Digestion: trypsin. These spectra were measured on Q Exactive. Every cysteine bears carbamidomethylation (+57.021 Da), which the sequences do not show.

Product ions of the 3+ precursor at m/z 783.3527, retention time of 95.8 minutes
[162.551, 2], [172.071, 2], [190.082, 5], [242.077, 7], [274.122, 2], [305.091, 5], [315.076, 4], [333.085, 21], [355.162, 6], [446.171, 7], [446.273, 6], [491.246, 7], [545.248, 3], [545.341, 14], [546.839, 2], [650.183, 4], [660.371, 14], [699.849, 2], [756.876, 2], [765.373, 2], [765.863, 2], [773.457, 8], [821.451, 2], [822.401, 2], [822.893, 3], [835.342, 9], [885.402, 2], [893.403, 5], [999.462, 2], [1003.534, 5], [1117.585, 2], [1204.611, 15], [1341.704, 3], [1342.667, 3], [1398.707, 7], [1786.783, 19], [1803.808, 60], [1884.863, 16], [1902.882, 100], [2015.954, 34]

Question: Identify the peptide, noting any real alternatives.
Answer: N(deam)GCIVCNMGHSNTEIDVASLR [very likely, 95%]

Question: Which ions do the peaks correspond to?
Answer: 1902.882 [y17] | 1803.808 [y16] | 2015.954 [y18] | 333.085 [b3] | 1786.783 [y16-NH3] | 1884.863 [y17-H2O] | 1204.611 [y11] | 545.341 [y5] | 660.371 [y6] | 773.457 [y7] | 446.171 [b4] | 1398.707 [y13] | 446.273 [y4] | 1003.534 [y9] | 893.403 [y16-H2O++] | 305.091 [a3] | 315.076 [b3-H2O] | 545.248 [b5] | 699.849 [y13++] | 765.373 [y14++] | 1117.585 [y10] | 274.122 [int CI] | 999.462 [y18-H2O++] | 822.401 [y15++]

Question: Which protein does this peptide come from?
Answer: Adenosylhomocysteinase (LOC113048484, A0A6P6K1T6, Carassius auratus), residues 450 to 470 (shared; other genes: 5).

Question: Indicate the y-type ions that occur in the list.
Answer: y4, y5, y6, y7, y9, y10, y11, y13, y14, y15, y16, y17 and y18.